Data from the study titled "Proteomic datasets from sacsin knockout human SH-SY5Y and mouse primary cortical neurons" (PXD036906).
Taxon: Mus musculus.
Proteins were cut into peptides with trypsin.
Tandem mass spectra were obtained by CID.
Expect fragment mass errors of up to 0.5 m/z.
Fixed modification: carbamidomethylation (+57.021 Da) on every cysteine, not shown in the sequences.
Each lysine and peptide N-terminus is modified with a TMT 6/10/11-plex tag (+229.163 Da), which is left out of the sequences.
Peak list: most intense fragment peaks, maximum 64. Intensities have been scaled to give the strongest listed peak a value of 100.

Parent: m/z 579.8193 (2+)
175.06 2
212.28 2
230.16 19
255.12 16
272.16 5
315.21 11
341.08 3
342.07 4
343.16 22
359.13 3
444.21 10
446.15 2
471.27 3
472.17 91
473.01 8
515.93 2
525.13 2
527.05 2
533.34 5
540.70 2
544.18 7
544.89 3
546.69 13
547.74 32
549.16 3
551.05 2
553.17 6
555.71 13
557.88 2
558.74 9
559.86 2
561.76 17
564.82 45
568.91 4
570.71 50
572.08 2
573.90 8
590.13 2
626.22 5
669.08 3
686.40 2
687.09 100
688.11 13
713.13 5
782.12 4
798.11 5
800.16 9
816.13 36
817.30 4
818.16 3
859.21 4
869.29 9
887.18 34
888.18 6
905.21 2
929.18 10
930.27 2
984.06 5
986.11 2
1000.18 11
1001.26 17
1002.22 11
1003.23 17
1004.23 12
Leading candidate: IEPGSSSPR (almost certain, 99%)
Elemental formula: C46[13C]4H84N13[15N]O17
Calculated monoisotopic mass: 1157.6243 Da
Share of listed intensity explained: 59%
Bonds covered: 8 of 8
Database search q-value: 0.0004
Interpreted peaks: {"y1": 175.06, "a1": 315.21, "y3-H2O": 341.08, "y3-NH3": 342.07, "b1": 343.16, "y3": 359.13, "a2": 444.21, "y4": 446.15, "b2": 472.17, "b2 iso1": 473.01, "b3-H2O": 551.05, "prec-H2O^2+": 570.71, "y6-H2O": 572.08, "y6": 590.13, "b4": 626.22, "y7-H2O": 669.08, "y7": 687.09, "y7 iso1": 688.11, "b5": 713.13, "b6-H2O": 782.12, "y8-H2O": 798.11, "b6": 800.16, "y8": 816.13, "y8 iso1": 817.30, "a7": 859.21, "b7-H2O": 869.29, "b7": 887.18, "b7 iso1": 888.18}